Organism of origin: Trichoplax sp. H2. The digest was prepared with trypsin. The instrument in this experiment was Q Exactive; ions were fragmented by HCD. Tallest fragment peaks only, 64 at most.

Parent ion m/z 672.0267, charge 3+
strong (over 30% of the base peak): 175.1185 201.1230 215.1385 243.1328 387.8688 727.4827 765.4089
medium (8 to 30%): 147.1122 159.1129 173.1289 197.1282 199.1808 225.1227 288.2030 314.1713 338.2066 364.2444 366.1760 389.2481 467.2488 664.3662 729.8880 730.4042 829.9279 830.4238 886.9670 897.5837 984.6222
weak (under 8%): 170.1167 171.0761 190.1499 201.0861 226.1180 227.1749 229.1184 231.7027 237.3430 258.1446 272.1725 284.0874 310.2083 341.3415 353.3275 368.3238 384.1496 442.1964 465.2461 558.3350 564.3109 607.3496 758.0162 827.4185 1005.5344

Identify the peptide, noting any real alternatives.
ELLEAMNNDSGIPLKTLR
Conf.: confident

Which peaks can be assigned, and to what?
215.1385 → a2
727.4827 → y6
243.1328 → b2
765.4089 → y14^2
175.1185 → y1
364.2444 → y6^2
225.1227 → b2-H2O
664.3662 → y12^2
338.2066 → b3-H2O
830.4238 → y15^2 M+1
389.2481 → y3
314.1713 → int LEA
729.8880 → y13^2
897.5837 → y8
984.6222 → y9
829.9279 → y15^2
199.1808 → int LL-CO
288.2030 → y2
467.2488 → b4-H2O
607.3496 → y11^2
227.1749 → int LL
258.1446 → int SGI
201.0861 → int EA

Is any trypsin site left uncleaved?
Cleavage was missed after K15, for a total of 1.

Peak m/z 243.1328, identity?
What appears at m/z 243.1328 is b2, namely the first 2 residues (EL), charge 1+.